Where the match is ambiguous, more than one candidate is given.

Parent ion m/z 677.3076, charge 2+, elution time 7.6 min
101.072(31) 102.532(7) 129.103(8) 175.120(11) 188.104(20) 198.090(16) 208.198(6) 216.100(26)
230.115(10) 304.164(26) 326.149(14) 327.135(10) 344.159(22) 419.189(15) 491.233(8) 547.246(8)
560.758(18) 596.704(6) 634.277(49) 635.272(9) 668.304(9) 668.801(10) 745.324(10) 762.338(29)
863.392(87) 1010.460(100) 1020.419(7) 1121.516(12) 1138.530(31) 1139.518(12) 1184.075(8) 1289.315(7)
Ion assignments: {"immonium Q": 101.072, "y1": 175.120, "a2": 188.104, "b2-H2O": 198.090, "b2": 216.100, "TQ internal": 230.115, "y2": 304.164, "b3-H2O": 326.149, "b3-NH3": 327.135, "b3": 344.159, "y3": 419.189, "b4": 491.233, "y4": 547.246, "y9-H2O²⁺": 560.758, "y5": 634.277, "prec-H2O²⁺": 668.304, "prec-NH3²⁺": 668.801, "y6-NH3": 745.324, "y6": 762.338, "y7": 863.392, "y8": 1010.460, "y9": 1138.530}
Candidate: NTQFTQSQDER [firm, 99%]
Elemental formula: C54H84N18O23
Error: +3.7 ppm
Explained intensity: 87%
Cleavages seen: 9 of 10
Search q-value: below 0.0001
Protein: HTH-type transcriptional regulator CysL (DEACI_0455, A0A8S0XAH7)
Protein's organism: Acididesulfobacillus acetoxydans
Order not fixed by the main ion series: N1-T2

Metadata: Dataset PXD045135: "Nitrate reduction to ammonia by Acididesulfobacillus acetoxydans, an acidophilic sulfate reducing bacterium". Organism: Acididesulfobacillus acetoxydans. Sample details: strain: DSM 29876; material: cells; medium: anoxic basal medium with glycerol and yeast extract; time: mid-exponential phase; treatment: nitrate as electron acceptor (20 mM nitrate). Protein digestion was performed with trypsin. The fragmentation method was HCD, and the measurements were made on Orbitrap Exploris 480.